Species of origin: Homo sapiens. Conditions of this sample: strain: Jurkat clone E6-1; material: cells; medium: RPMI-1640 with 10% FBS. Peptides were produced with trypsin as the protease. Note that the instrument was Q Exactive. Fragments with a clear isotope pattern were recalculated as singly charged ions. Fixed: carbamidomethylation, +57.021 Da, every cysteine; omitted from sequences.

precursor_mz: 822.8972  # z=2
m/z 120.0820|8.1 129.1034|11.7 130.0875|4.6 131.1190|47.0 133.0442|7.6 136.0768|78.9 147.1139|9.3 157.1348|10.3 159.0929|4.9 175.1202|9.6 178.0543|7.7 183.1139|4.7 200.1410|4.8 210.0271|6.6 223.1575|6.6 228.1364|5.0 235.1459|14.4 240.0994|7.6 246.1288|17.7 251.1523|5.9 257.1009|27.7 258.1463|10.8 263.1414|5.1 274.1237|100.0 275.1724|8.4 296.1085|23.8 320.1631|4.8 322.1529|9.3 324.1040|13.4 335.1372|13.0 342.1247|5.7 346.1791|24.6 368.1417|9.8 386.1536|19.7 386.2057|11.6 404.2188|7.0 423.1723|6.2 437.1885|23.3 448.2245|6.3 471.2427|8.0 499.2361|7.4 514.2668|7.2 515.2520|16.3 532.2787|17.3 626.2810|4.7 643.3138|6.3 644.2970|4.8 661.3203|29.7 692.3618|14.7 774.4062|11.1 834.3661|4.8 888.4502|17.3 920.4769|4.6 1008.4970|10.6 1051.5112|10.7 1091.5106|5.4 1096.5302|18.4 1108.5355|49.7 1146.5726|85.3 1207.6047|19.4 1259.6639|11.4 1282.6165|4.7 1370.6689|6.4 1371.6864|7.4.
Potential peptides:
* LCYVGYNIEQEQK with an M+1 precursor: 0.90
Elemental formula: C72H110N18O24S
Matched intensity: 60%
Interpreted peaks: y1-H2O at 129.10; y1-NH3 at 130.09; imm C(cam) at 133.04; imm Y at 136.08; y1 at 147.11; int. NI-CO at 200.14; int. NI at 228.14; int. YV-CO at 235.15; a2 at 246.13; y2-NH3 at 258.15; int. YV at 263.14; b2 at 274.12; y2 at 275.17; int. CY-CO at 296.11; int. YVG at 320.16; int. CY at 324.10; int. GYN at 335.14; y3-H2O at 386.21; y3 at 404.22; int. CYV at 423.17; b3 at 437.19; int. GYNI at 448.22; y4-H2O at 514.27; y4-NH3 at 515.25; y4 at 532.28; y5-H2O at 643.31; y5-NH3 at 644.30; y5 at 661.32; y6 at 774.41; y7 at 888.45; y8 at 1051.51; y9-NH3 at 1091.51; y9 at 1108.54; y10 at 1207.60; y11 at 1370.67